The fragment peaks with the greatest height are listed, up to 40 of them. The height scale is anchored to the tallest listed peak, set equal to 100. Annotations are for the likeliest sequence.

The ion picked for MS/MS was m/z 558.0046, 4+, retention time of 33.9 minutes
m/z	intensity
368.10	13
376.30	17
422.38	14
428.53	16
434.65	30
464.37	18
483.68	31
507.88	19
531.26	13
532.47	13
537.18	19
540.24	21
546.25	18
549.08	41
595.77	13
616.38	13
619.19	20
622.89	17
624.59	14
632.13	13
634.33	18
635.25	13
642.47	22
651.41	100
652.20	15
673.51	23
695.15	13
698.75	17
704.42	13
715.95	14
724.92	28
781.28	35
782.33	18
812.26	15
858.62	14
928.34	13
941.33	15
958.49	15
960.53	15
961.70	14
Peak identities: 651.41: y9++; 781.28: b6; 483.68: y10+++; 434.65: y9+++; 724.92: y10++; 507.88: y6++; 782.33: b6 isotope; 634.33: b5; 622.89: y8++; 376.30: y1; 928.34: b7
Leading candidate: C(+57.02)RDDSFFGETSHNYHK(+229.16), probability 99%
Modified residues: carbamidomethylation on C1 and a TMT 6/10/11-plex tag on K16
Mass error: -0.7 ppm
Explained intensity: 41%
Protein: Matrin-3 (MATR3, P43243)
Species: Homo sapiens
Observed mass: 2227.989 Da
Order not fixed by the main ion series: C1-S5, E9-T10, S11-H15

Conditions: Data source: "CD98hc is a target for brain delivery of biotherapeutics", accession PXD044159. The sample was taken from Homo sapiens. Digest: trypsin. Precursors were fragmented using CID; instrument: Orbitrap Fusion. The fragment scans are low resolution (about ±0.5 m/z).